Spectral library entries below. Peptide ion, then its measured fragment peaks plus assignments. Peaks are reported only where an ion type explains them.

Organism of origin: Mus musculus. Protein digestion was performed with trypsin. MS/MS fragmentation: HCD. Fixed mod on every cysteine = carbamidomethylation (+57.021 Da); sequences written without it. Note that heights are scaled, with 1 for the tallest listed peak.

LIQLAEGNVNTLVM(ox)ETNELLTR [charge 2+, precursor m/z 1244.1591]
101.071[0.26] <imm(Q)>
175.118[0.20] <y1>
185.128[0.09] <int(LA)>
199.180[0.25] <a2>
214.154[0.11] <int(IQ-CO)>
227.175[0.30] <b2>
242.149[0.36] <int(IQ)>
243.133[0.10] <int(EL)>
276.166[0.17] <y2>
296.159[0.09] <int(LAE-H2O)>
313.186[0.22] <int(QLA)>
314.170[0.10] <int(LAE)>
355.233[1.00] <b3>
389.248[0.21] <y3>
426.269[0.24] <int(IQLA)>
442.227[0.09] <int(QLAE)>
468.316[0.18] <b4>
502.333[0.20] <y4>
539.355[0.15] <b5>
668.394[0.10] <b6>
745.416[0.11] <y6>
846.466[0.16] <y7>
938.525[0.15] <b9>
975.510[0.20] <y8>
1058.545[0.25] <y9-CH4SO>
1122.545[0.32] <y9>
1157.611[0.19] <y10-CH4SO>
1221.610[0.22] <y10>
1270.693[0.11] <y11-CH4SO>
1334.691[0.12] <y11>
1435.738[0.10] <y12>
1549.786[0.17] <y13>
1755.909[0.08] <y16-CH4SO>
Match confidence: very high